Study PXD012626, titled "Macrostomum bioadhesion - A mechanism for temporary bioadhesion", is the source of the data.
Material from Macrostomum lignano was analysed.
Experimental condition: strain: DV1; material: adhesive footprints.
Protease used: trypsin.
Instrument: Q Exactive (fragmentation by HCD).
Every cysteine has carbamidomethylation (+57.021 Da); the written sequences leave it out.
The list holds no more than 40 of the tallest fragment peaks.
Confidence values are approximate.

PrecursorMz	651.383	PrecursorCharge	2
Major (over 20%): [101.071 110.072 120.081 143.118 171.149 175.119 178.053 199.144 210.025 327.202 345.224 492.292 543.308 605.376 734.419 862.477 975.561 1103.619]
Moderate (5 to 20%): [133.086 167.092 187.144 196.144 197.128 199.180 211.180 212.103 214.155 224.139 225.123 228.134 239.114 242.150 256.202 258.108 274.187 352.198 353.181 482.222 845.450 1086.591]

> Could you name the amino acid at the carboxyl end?
It is arginine (R).

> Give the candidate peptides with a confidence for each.
VVQLQELFAVR
Est. probability: 0.99

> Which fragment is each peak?
175.119 (y1), 274.187 (y2), 345.224 (y3), 492.292 (y4), 605.376 (y5), 734.419 (y6), 862.477 (y7), 975.561 (y8), 1103.619 (y9), 199.144 (b2), 327.202 (b3), 845.450 (y7-17), 1086.591 (y9-17), 543.308 (y9-18^2), 171.149 (a2), 214.155 (int(QL-28)), 228.134 (int(VQ)), 242.150 (int(QL)), 258.108 (int(QE)), 101.071 (Imm-Q), 120.081 (Imm-F)